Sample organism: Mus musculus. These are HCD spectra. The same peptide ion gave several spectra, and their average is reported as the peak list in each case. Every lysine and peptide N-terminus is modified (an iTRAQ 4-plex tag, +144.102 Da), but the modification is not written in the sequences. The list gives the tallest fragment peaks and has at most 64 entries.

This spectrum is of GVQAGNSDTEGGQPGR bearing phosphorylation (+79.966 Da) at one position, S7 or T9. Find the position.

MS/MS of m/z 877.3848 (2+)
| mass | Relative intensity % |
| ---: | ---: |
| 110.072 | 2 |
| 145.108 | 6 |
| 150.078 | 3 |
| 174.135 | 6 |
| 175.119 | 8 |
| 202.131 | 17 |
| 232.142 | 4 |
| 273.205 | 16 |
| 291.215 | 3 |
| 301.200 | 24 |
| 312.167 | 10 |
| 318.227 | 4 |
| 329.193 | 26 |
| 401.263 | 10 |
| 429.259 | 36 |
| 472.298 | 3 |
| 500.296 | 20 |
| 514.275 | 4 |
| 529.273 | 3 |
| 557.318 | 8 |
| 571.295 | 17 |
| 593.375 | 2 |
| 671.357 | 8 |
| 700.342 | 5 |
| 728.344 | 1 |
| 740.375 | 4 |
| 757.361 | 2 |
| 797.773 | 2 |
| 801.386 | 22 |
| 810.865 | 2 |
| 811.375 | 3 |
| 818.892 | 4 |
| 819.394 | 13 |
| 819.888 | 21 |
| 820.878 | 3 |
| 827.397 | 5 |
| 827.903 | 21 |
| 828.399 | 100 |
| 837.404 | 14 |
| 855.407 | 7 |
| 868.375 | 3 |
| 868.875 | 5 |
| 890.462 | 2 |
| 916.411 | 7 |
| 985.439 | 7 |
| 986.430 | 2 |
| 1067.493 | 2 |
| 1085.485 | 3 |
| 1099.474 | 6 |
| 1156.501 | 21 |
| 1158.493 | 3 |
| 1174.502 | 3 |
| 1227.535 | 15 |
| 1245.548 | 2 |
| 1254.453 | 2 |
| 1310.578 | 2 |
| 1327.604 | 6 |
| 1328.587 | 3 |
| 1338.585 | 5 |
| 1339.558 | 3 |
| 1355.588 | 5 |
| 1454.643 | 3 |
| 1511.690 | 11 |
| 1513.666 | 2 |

The evidence from y8 at 801.386 and y9 at 916.411 fits S7 and not T9. Modification site S7, peptide GVQAGNS[Phospho]DTEGGQPGR.

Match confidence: 0.99
Peak annotations: cleaved tag 145.108, a1 174.135, y1 175.119, b1 202.131, y2 232.142, a2 273.205, b2 301.200, y3-NH3 312.167, y3 329.193, a3 401.263, b3 429.259, a4 472.298, b4 500.296, y5 514.275, b5 557.318, y6 571.295, b6 671.357, y7 700.342, b7-H3PO4 740.375, y8 801.386, precursor-H3PO4^2 828.399, b8-H3PO4 855.407, precursor-H2O^2 868.375, precursor-NH3^2 868.875, y9 916.411, y10-H3PO4 985.439, y10-H3PO4 isotope 986.430, y11-H3PO4 1099.474, y12-H3PO4 1156.501, y13-H3PO4 1227.535, b13-H3PO4 1327.604, b13-H3PO4 isotope 1328.587, y14-H3PO4 1355.588